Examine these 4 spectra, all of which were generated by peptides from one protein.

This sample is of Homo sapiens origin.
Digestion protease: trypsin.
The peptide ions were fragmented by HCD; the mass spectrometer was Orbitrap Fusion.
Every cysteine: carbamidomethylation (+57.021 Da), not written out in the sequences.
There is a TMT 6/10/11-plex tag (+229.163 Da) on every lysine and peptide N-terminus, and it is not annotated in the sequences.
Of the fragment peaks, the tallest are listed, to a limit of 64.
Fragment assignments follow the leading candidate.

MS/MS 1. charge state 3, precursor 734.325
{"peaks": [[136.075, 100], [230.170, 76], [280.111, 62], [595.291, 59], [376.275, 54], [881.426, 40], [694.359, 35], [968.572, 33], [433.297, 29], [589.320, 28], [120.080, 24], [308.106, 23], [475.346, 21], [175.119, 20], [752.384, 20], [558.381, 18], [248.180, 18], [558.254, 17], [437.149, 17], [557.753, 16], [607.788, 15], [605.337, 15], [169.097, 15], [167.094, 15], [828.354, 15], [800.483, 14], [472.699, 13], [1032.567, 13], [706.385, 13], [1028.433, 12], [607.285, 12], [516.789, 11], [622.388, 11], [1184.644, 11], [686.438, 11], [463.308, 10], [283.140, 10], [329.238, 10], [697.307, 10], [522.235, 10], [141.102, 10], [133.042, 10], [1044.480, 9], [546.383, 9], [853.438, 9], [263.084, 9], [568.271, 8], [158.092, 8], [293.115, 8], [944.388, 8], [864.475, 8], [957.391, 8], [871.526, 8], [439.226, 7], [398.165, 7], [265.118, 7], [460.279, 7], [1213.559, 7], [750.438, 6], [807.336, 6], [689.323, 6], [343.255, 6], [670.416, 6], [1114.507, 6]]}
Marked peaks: 175.119 y1 +R | 439.226 y3 +TY | 568.271 y4 +E | 697.307 y5 +E | 828.354 y6 +M | 957.391 y7 +E | 1028.433 y8 +A | 329.238 b1 +V | 460.279 b2 +M | 589.320 b3 +E | 752.384 b4 +Y | 881.426 b5 +E | 1044.480 b6 +Y | 158.092 y1-17 | 136.075 imm. Y | 230.170 cleaved tag
Assignment: VMEYEYEAEMEETYR
Match confidence: 99%
Lower-ranked matches: none

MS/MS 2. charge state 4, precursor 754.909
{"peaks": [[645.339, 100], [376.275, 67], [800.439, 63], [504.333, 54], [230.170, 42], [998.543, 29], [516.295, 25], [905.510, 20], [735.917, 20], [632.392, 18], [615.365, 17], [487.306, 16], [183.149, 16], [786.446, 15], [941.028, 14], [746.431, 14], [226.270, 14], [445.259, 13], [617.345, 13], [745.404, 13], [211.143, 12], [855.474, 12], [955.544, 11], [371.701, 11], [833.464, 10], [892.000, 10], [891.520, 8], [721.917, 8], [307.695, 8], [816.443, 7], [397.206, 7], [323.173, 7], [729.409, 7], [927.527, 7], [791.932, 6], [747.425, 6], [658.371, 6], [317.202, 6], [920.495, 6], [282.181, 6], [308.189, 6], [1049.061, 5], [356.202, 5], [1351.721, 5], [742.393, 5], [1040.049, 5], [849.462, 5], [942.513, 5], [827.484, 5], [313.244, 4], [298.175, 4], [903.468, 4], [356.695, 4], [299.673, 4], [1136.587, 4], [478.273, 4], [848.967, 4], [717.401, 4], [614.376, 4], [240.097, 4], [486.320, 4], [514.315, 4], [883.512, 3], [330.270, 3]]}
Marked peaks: 376.275 y1 +K | 504.333 y2 +Q | 632.392 y3 +Q | 746.431 y4 +N | 833.464 y5 +S | 920.495 y6 +S | 317.202 b1 +S | 445.259 b2 +Q | 516.295 b3 +A | 645.339 b4 +E | 742.393 b5 +P | 855.474 b6 +L | 942.513 b7 +S | 735.917 b10^2 +GNK | 800.439 b11^2 +E | 848.967 b12^2 +P | 905.510 b13^2 +L | 941.028 b14^2 +A | 998.543 b15^2 +D | 1049.061 b16^2 +T | 486.320 y2-18 | 487.306 y2-17 | 614.376 y3-18 | 615.365 y3-17 | 308.189 y3-17^2 | 729.409 y4-17 | 816.443 y5-17 | 903.468 y6-17 | 791.932 b11-17^2 | 1040.049 b16-18^2 | 617.345 a4 | 827.484 a6 | 183.149 PL-28 internal | 211.143 PL internal | 282.181 PLA internal | 298.175 PLS internal | 397.206 PLAD internal | 658.371 GNKE internal | 230.170 cleaved tag | 849.462 b12^2 isotope
Assignment: SQAEPLSGNKEPLADTSSNQQK
Match confidence: 99%
Lower-ranked matches: none

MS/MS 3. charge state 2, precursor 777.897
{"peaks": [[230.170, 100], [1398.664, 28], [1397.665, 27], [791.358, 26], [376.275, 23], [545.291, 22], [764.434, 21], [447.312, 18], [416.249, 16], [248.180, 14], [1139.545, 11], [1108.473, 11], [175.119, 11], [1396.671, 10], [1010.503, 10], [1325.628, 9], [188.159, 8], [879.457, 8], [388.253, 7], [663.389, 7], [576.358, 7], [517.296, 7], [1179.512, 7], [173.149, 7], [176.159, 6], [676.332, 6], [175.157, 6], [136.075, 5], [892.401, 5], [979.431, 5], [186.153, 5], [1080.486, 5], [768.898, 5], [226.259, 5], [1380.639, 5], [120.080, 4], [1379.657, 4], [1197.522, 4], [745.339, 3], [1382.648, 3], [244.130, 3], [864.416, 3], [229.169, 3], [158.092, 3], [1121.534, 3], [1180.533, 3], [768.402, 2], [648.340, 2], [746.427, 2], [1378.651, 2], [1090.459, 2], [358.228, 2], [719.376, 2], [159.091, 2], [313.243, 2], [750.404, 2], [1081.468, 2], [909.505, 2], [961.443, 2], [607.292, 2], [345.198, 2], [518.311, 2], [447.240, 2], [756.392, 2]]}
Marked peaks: 376.275 y1 +K | 447.312 y2 +A | 576.358 y3 +E | 663.389 y4 +S | 764.434 y5 +T | 879.457 y6 +D | 1010.503 y7 +M | 1139.545 y8 +E | 416.249 b1 +W | 545.291 b2 +E | 676.332 b3 +M | 791.358 b4 +D | 892.401 b5 +T | 979.431 b6 +S | 1108.473 b7 +E | 1179.512 b8 +A | 746.427 y5-18 | 1121.534 y8-18 | 1090.459 b7-18 | 388.253 a1 | 517.296 a2 | 648.340 a3 | 864.416 a5 | 1080.486 a7 | 768.898 parent-18^2 | 159.091 imm. W | 230.170 cleaved tag
Assignment: WEMDTSEAK
Match confidence: 99%
Lower-ranked matches: none

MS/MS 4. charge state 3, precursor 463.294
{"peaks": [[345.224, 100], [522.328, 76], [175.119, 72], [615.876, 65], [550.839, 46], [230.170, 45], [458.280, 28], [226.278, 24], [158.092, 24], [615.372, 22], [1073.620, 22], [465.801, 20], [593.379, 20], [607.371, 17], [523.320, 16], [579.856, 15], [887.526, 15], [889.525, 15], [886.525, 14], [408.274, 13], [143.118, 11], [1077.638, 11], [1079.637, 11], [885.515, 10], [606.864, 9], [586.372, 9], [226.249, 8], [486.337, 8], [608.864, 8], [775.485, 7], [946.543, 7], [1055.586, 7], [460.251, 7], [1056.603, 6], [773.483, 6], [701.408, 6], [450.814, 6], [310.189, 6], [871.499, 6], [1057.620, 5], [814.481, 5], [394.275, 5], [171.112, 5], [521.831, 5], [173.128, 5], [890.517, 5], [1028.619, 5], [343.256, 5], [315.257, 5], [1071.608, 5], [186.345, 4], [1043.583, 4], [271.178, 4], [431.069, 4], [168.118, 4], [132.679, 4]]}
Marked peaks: 175.119 y1 +R | 345.224 y3 +GL | 460.251 y4 +D | 465.801 y6^2 +KL | 343.256 b1 +L | 458.280 b2 +D | 408.274 b3^2 +K | 522.328 b5^2 +LD | 550.839 b6^2 +G | 158.092 y1-17 | 271.178 y2-17 | 315.257 a1 | 143.118 GL-28 internal | 171.112 GL internal | 586.372 DKL internal | 701.408 DKLD internal | 230.170 cleaved tag
Assignment: LDKLDGLR
Match confidence: 99%
Lower-ranked matches: none

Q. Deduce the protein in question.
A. YLP motif-containing protein 1 (YLPM1, P49750).